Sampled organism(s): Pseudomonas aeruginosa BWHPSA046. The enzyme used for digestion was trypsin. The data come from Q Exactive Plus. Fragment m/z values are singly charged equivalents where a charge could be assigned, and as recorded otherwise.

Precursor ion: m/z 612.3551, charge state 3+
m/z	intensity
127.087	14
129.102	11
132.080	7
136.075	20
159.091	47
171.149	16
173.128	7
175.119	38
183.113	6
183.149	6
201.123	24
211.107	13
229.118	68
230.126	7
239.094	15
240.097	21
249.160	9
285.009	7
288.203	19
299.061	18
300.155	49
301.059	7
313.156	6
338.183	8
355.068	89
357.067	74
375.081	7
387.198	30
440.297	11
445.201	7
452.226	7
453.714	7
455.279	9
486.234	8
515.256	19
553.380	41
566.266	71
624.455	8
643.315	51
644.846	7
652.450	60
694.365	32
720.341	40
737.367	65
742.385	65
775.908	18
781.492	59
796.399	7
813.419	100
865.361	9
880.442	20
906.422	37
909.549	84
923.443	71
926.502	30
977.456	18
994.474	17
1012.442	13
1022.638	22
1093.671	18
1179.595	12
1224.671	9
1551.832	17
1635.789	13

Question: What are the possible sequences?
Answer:
* RLAVLVEQLAVQQPDR, 0.99

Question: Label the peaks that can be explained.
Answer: 175.119 is y1; 387.198 is y3; 515.256 is y4; 643.315 is y5; 742.385 is y6; 813.419 is y7; 926.502 is y8; 440.297 is b4; 553.380 is b5; 652.450 is b6; 781.492 is b7; 909.549 is b8; 455.279 is b8(2+); 1022.638 is b9; 1093.671 is b10; 313.156 is y5-18(2+); 796.399 is y7-17; 127.087 is b2-17(2+); 624.455 is a6

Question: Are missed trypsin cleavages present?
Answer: Missed cleavage count: 1; located after R1.

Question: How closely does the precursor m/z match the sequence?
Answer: Error in ppm: +0.5 (calculated m/z 612.3548).

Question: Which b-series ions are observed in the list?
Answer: b4, b5, b6, b7, b8, b9 and b10.